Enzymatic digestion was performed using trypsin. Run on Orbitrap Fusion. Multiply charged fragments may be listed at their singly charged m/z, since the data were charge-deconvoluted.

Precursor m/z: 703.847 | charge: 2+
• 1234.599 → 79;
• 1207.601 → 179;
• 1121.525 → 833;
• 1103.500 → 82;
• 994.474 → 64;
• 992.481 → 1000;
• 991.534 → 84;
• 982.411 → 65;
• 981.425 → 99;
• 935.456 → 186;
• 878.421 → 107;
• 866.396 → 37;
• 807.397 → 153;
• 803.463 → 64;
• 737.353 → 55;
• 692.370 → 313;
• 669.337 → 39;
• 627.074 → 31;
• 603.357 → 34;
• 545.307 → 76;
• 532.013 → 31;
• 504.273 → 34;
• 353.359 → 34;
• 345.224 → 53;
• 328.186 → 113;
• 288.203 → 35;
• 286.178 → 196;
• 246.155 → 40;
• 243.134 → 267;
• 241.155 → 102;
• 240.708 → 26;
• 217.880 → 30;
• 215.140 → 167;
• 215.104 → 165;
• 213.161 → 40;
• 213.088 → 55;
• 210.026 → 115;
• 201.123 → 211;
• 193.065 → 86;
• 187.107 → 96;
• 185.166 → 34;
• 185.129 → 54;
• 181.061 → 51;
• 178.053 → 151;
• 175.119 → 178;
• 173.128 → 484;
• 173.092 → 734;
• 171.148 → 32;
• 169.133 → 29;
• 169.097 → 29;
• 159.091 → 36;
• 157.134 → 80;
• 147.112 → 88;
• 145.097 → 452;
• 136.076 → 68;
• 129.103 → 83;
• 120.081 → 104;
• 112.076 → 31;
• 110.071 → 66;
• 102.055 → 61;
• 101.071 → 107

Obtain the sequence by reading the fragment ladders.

A precursor at m/z 703.847 with charge 2+ means a neutral mass of 1405.679 Da.

y ions, from the C-terminus, starting at water plus a proton (19.018):
y1 175.119: +156.101 = R
y2 246.155: +71.036 = A
y3 345.224: +99.069 = V
y5 545.307: +200.083 = tentatively A + E, order unknown
y6 692.370: +147.063 = F
y7 807.397: +115.027 = D
y8 878.421: +71.024 = A
y9 935.456: +57.035 = G
y10 992.481: +57.025 = G
y11 1121.525: +129.044 = E
y12 1234.599: +113.074 = L/I
End of the y ladder to MH+: 172.09 = tentatively A + T, order unknown

The b series is read from the N-terminus and starts from a proton (1.007):
b2 173.092: +172.085 = tentatively A + T, order unknown
b3 286.178: +113.086 = L/I

These singly charged ions give only part of the sequence: <172.085>LEGGADF<200.083>VAR. Each L may be isoleucine.

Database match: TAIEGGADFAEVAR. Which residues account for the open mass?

TA accounts for the 172.085 gap (calc. 172.085).
AE accounts for the 200.083 gap (calc. 200.080).
Its calculated mass is 1405.684 Da, and the precursor gives 1405.679.

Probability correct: 99%
Fragment ions:
imm. E 102.06
imm. F 120.08
a2 145.10
internal AI-CO 157.13
b2 173.09
y1 175.12
internal AI 185.13
internal IE-CO 215.14
internal IE 243.13
y2 246.16
b3 286.18
y3 345.22
y5 545.31
y6 692.37
y7 807.40
y8 878.42
y9 935.46
y10 992.48
y11-H2O 1103.50
y11 1121.53
y12 1234.60